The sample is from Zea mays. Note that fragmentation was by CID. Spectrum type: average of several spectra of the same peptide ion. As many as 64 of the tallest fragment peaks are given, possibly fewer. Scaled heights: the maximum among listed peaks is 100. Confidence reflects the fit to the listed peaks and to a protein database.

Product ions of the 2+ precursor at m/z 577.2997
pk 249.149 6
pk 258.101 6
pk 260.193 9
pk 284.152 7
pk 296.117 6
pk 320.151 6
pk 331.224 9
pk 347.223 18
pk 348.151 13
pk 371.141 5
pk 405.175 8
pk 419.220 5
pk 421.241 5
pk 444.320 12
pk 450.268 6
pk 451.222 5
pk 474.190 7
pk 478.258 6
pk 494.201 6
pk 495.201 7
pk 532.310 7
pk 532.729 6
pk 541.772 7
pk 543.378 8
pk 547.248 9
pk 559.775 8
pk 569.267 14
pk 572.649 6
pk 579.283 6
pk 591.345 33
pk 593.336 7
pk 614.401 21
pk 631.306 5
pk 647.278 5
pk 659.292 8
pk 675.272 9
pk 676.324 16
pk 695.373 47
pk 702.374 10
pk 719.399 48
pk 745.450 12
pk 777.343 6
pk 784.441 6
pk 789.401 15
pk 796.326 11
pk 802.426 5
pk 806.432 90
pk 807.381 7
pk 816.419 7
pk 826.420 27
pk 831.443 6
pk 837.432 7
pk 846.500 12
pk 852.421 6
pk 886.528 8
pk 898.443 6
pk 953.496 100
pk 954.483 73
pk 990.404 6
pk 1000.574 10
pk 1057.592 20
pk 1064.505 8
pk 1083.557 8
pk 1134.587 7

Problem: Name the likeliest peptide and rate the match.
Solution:
* AEFSQLMSIK (prob. 99%)

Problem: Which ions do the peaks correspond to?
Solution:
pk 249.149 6 ?
pk 258.101 6 ?
pk 260.193 9 y2
pk 284.152 7 ?
pk 296.117 6 ?
pk 320.151 6 a3
pk 331.224 9 ?
pk 347.223 18 y3
pk 348.151 13 b3
pk 371.141 5 ?
pk 405.175 8 ?
pk 419.220 5 ?
pk 421.241 5 ?
pk 444.320 12 ?
pk 450.268 6 ?
pk 451.222 5 ?
pk 474.190 7 ?
pk 478.258 6 y4
pk 494.201 6 ?
pk 495.201 7 ?
pk 532.310 7 ?
pk 532.729 6 ?
pk 541.772 7 y9^2
pk 543.378 8 ?
pk 547.248 9 ?
pk 559.775 8 ?
pk 569.267 14 ?
pk 572.649 6 ?
pk 579.283 6 ?
pk 591.345 33 y5
pk 593.336 7 ?
pk 614.401 21 ?
pk 631.306 5 ?
pk 647.278 5 ?
pk 659.292 8 b6-NH3
pk 675.272 9 ?
pk 676.324 16 b6
pk 695.373 47 ?
pk 702.374 10 y6-NH3
pk 719.399 48 y6
pk 745.450 12 ?
pk 777.343 6 ?
pk 784.441 6 ?
pk 789.401 15 y7-NH3
pk 796.326 11 ?
pk 802.426 5 ?
pk 806.432 90 y7
pk 807.381 7 ?
pk 816.419 7 ?
pk 826.420 27 ?
pk 831.443 6 ?
pk 837.432 7 ?
pk 846.500 12 ?
pk 852.421 6 ?
pk 886.528 8 ?
pk 898.443 6 ?
pk 953.496 100 y8
pk 954.483 73 ?
pk 990.404 6 ?
pk 1000.574 10 ?
pk 1057.592 20 ?
pk 1064.505 8 ?
pk 1083.557 8 ?
pk 1134.587 7 ?

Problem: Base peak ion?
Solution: m/z: 953.496 | Ion: y8 | Description: the last 8 residues (FSQLMSIK), charge 1+

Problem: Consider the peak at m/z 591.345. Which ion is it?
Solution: The signal at m/z 591.345 corresponds to y5, namely the last 5 residues (LMSIK), charge 1+.

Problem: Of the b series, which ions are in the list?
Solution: b3 and b6.

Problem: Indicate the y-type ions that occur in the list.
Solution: y2, y3, y4, y5, y6, y7, y8 and y9.